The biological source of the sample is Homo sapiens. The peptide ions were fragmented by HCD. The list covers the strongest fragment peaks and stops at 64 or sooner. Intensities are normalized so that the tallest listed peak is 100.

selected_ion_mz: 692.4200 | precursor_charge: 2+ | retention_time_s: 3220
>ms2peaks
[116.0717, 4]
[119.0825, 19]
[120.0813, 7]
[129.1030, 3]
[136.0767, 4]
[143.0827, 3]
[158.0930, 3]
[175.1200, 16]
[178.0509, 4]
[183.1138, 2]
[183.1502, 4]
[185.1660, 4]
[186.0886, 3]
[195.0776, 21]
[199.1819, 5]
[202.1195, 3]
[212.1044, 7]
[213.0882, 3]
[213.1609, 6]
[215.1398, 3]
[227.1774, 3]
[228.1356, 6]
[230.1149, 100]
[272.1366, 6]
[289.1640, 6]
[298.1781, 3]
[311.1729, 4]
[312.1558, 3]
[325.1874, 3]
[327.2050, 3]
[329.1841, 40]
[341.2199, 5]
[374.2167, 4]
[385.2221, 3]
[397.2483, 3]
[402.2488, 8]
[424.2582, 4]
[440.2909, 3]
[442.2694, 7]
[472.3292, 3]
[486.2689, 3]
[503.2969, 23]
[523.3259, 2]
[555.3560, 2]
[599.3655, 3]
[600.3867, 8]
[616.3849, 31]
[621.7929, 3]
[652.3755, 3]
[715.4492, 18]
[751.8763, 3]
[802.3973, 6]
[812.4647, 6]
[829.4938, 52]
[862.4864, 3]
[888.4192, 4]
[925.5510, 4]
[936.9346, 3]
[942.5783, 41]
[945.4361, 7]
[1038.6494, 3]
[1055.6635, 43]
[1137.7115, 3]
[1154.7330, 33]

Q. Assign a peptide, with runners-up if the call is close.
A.
1. TQVLLNVLTLNR [0.99]

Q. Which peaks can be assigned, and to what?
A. 230.1149 (b2), 829.4938 (y7), 1055.6635 (y9), 942.5783 (y8), 329.1841 (b3), 1154.7330 (y10), 616.3849 (y5), 503.2969 (y4), 715.4492 (y6), 175.1200 (y1), 402.2488 (y3), 212.1044 (b2-H2O), 442.2694 (b4), 213.1609 (VL internal), 289.1640 (y2), 228.1356 (QV internal), 272.1366 (y2-NH3), 812.4647 (y7-NH3), 199.1819 (LL-CO internal), 341.2199 (QVL internal), 424.2582 (b4-H2O), 311.1729 (b3-H2O), 925.5510 (y8-NH3), 185.1660 (VL-CO internal), 227.1774 (LL internal), 202.1195 (a2), 213.0882 (b2-NH3), 215.1398 (LT internal), 327.2050 (LNV internal), 158.0930 (y1-NH3), 312.1558 (b3-NH3), 486.2689 (y4-NH3), 440.2909 (VLLN internal), 1137.7115 (y10-NH3), 385.2221 (y3-NH3), 652.3755 (b6-NH3), 555.3560 (b5)